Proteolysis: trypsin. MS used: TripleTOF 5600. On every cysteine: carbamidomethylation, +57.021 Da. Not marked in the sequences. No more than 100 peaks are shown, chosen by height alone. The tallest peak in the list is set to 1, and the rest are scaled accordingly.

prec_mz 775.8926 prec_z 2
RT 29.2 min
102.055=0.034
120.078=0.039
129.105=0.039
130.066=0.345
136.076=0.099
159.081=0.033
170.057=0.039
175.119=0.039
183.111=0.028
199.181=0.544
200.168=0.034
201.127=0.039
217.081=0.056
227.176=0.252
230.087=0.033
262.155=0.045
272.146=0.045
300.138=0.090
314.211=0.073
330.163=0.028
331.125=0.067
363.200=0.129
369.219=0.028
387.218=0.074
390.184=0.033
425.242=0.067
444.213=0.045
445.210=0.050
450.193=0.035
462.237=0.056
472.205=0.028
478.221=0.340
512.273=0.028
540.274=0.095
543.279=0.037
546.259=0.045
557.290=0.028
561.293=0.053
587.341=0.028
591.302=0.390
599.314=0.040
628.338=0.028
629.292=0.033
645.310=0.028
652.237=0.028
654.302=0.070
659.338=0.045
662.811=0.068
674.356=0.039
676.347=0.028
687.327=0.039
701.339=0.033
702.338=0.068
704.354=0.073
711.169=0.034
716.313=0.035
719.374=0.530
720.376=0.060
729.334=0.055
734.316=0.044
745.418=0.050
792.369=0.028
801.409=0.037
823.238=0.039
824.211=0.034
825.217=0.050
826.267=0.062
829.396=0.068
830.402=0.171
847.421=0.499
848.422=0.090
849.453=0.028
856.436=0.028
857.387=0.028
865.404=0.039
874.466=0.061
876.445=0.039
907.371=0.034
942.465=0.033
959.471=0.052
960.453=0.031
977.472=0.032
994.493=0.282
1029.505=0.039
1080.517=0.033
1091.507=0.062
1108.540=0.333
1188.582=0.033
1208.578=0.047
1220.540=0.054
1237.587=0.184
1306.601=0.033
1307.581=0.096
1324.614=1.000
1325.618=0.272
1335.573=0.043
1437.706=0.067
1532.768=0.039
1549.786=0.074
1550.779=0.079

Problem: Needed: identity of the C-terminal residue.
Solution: Arginine, R.

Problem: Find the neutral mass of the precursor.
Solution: It comes to 1549.771 Da, via (m/z − 1.00728) × 2.

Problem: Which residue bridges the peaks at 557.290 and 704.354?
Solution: The observed gap, 147.064, agrees with the residue mass of phenylalanine (F), 147.068.

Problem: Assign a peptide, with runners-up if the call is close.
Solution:
  LLSENFQQLDTSR | 99%

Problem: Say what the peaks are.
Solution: Imm-E (102.055); Imm-F (120.078); y1+ (175.119); a2+ (199.181); int. SE (217.081); b2+ (227.176); y2+ (262.155); b3+ (314.211); int. SEN (331.125); y3+ (363.200); b4-H2O+ (425.242); int. LSEN (444.213); y4+ (478.221); b5-NH3+ (540.274); y9-NH3++ (546.259); b5+ (557.290); y5+ (591.302); y11-NH3++ (654.302); y11++ (662.811); b6-NH3+ (687.327); y6-NH3+ (702.338); b6+ (704.354); y6+ (719.374); y6+ 13C (720.376); y7-NH3+ (830.402); y7+ (847.421); y7+ 13C (848.422); b8-H2O+ (942.465); y8-NH3+ (977.472); y8+ (994.493); y9-NH3+ (1091.507); y9+ (1108.540); b10+ (1188.582); y10-NH3+ (1220.540); y10+ (1237.587); y11-H2O+ (1306.601); y11-NH3+ (1307.581); y11+ (1324.614); y11+ 13C (1325.618); y12+ (1437.706); prec+ (1550.779)

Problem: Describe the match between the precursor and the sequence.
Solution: The calculated value is m/z 775.8941, and the resulting error is -1.9 ppm.